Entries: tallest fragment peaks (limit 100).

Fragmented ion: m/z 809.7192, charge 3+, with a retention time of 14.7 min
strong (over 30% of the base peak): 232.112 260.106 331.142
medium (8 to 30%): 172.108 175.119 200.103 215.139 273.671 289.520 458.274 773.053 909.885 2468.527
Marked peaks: [(175.12, "y1"), (260.11, "b2"), (331.14, "b3"), (232.11, "a2")]
Candidates:
1) C[Carbamidomethyl]VAIGEC[Carbamidomethyl]GLDYYRLPELNER (weak)

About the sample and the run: Sample conditions: organism: Helicobacter pylori. The digestion used trypsin.